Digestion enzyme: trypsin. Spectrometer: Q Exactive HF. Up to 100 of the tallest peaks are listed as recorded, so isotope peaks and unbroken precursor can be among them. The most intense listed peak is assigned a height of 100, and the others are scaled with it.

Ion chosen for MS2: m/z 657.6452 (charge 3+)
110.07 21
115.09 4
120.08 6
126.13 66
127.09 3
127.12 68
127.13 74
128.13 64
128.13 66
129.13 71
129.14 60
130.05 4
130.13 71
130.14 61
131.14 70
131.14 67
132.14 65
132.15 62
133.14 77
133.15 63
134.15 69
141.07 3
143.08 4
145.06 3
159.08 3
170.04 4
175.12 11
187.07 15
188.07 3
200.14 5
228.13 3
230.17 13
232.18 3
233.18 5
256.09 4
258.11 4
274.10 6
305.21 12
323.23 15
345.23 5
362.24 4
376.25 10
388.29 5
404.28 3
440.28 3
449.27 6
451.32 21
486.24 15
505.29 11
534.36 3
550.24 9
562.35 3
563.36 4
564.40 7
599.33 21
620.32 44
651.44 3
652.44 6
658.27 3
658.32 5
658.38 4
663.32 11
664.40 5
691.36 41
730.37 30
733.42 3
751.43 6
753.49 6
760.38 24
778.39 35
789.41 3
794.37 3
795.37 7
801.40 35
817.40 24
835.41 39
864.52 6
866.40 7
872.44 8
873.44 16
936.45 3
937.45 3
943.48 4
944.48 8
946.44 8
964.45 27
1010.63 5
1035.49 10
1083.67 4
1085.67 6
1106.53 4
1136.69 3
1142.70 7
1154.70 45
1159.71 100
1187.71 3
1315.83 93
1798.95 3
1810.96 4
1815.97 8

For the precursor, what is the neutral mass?
Subtract 1.00728 from the m/z and multiply the result by 3: 1969.914 Da.

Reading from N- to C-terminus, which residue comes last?
R, that is, arginine.

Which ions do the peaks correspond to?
[(175.12, "y1"), (550.24, "y4"), (663.32, "y5"), (794.37, "y6"), (376.25, "b1"), (505.29, "b2"), (620.32, "b3"), (691.36, "b4"), (778.39, "b5"), (835.41, "b6"), (964.45, "b7"), (1035.49, "b8"), (1106.53, "b9"), (486.24, "y4-CH4SO"), (599.33, "y5-CH4SO"), (730.37, "y6-CH4SO"), (801.40, "y7-CH4SO"), (872.44, "y8-CH4SO"), (943.48, "y9-CH4SO"), (760.38, "b5-H2O"), (817.40, "b6-H2O"), (946.44, "b7-H2O"), (256.09, "DAS-H2O internal"), (258.11, "GEA internal"), (274.10, "DAS internal"), (305.21, "whole tag"), (126.13, "reporter"), (127.12, "reporter"), (127.13, "reporter"), (128.13, "reporter"), (128.13, "reporter"), (129.13, "reporter"), (129.14, "reporter"), (130.13, "reporter"), (130.14, "reporter"), (131.14, "reporter"), (131.14, "reporter"), (132.14, "reporter"), (132.15, "reporter"), (133.14, "reporter"), (133.15, "reporter"), (134.15, "reporter")]

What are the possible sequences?
[+304.2071]-AEDASGEAAAMLNNM[+15.9949]R (confidence 99%)

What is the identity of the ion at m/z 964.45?
The peak at m/z 964.45 is assigned to b7, which represents the first 7 residues (AEDASGE), charge 1+.

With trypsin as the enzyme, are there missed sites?
There are none.

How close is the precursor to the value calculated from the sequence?
The calculated m/z is 657.6459, so the error is -1.0 ppm.